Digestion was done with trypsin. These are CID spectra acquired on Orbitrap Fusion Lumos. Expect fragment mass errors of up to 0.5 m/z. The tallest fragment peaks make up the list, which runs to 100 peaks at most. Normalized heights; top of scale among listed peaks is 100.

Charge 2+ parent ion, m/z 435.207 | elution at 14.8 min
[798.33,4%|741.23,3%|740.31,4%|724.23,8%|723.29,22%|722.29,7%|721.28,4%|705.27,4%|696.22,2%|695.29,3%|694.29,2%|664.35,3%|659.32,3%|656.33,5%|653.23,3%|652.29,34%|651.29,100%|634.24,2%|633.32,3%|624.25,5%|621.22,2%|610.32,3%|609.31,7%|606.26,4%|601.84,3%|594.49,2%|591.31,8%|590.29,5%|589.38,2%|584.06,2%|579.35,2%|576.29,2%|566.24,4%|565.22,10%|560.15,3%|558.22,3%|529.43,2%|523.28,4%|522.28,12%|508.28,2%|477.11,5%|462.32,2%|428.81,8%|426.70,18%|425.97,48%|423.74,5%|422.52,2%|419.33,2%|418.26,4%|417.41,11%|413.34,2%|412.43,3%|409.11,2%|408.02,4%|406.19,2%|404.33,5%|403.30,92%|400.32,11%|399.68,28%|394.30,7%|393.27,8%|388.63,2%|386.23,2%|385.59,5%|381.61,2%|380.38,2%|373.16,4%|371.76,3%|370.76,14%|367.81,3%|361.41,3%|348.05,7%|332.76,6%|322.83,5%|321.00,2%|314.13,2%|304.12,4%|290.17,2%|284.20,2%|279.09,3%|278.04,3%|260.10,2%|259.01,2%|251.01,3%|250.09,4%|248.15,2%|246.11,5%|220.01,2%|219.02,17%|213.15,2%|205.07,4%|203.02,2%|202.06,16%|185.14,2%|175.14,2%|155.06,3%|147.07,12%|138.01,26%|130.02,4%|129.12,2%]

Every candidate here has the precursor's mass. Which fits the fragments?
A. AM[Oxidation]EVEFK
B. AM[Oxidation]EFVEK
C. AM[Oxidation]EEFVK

C, sequence AM[Oxidation]EEFVK. The number of matched b and y ions is 9 for A, 9 for B and 12 for C.

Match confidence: 0.99
Peak assignments: 147.07 y1, 246.11 y2, 393.27 y3, 522.28 y4, 651.29 y5, 798.33 y6, 399.68 y6++, 219.02 b2, 348.05 b3, 477.11 b4, 624.25 b5, 723.29 b6, 130.02 y1-NH3, 633.32 y5-H2O, 202.06 b2-NH3, 606.26 b5-H2O, 705.27 b6-H2O, 425.97 precursor-H2O++, 523.28 y4 isotope, 652.29 y5 isotope, 724.23 b6 isotope